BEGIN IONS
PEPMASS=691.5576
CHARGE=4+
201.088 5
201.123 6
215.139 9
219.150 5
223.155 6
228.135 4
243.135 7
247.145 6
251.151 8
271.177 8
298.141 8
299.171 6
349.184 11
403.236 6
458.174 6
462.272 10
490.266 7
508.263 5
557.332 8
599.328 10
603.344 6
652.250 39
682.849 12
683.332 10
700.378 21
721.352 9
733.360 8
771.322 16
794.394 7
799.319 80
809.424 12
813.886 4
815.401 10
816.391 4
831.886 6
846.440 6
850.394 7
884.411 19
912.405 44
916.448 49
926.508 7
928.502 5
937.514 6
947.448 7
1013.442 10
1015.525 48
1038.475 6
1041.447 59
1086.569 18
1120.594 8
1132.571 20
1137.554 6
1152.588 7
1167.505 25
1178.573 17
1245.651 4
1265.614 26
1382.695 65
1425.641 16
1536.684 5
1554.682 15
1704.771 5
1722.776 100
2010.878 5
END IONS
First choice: RDYC(+57.02)GFIEPAEC(+57.02)SYVTDTHLSSR
Posterior probability: 99%
Molecular formula: C117H175N33O41S2 | Calculated mass: 2762.2065 Da | Precursor error: -1.9 ppm | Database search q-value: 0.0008 | Protein: Uncharacterized protein (LOC100333266, A0AC58J0K3) | Residues: 251-273 | Species: Danio rerio | Neutral mass: 2762.201 Da
Peak assignments: [(201.088, "int. AE"), (201.123, "int. VT"), (215.139, "int. IE-CO"), (223.155, "int. HL-CO"), (243.135, "int. IE"), (251.151, "int. HL"), (298.141, "int. EPA"), (349.184, "y3"), (458.174, "int. PAEC(+57.02)"), (462.272, "y4"), (508.263, "y9^2"), (599.328, "y5"), (652.250, "b5"), (700.378, "y6"), (771.322, "a6"), (799.319, "b6"), (815.401, "y7"), (884.411, "a7"), (912.405, "b7"), (916.448, "y8"), (1015.525, "y9"), (1041.447, "b8"), (1178.573, "y10"), (1265.614, "y11"), (1425.641, "y12"), (1536.684, "y13-H2O"), (1554.682, "y13"), (1704.771, "y15-H2O"), (1722.776, "y15")]

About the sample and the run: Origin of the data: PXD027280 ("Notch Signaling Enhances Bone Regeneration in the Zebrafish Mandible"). Taxonomy: Danio rerio. Homogenized mandible tissue protein (200 µg) digested by FASP with LysC and trypsin, C18 desalted; nanoUPLC 180 min reversed-phase gradient on Q Exactive HF, positive ESI, Top15 data-dependent HCD. The sample: material: regenerating mandible tissue. The digestion used trypsin. The instrument used was Q Exactive HF. Multiply charged fragments may be listed at their singly charged m/z, since the data were charge-deconvoluted.